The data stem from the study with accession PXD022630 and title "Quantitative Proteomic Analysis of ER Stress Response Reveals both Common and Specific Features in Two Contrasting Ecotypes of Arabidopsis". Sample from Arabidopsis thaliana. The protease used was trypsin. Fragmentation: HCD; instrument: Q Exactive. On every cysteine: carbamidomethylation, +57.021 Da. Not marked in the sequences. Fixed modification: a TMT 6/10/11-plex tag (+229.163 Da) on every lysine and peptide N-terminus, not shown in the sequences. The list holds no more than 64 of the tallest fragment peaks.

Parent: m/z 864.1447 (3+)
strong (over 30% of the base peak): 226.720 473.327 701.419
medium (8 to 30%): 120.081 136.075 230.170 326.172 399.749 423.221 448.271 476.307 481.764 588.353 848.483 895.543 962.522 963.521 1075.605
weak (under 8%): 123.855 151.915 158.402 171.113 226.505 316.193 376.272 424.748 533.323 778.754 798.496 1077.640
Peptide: FVGPAFNLYQLDTPPLDPK
Conf.: 0.99
Formula: C118[13C]8H190N24[15N]2O32; Calculated monoisotopic mass: 2589.4249 Da; Precursor error: -4.9 ppm; Intensity explained: 74%; Bond coverage: 11 of 18; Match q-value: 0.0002; Neutral mass: 2589.412 Da; Order not shown by the fragments: F1-V2, P4-A5, Y9-T13, P15-L16
Assignments: 473.327 (y2), 701.419 (b5), 963.521 (b7 M+1), 448.271 (y6^2), 962.522 (b7), 120.081 (imm(F)), 230.170 (tag ion), 136.075 (imm(Y)), 476.307 (b2), 895.543 (y6), 1075.605 (b8), 423.221 (internal PPLD), 326.172 (internal PLD), 848.483 (b6), 399.749 (y5^2), 588.353 (y3), 533.323 (b3), 798.496 (y5), 376.272 (y1)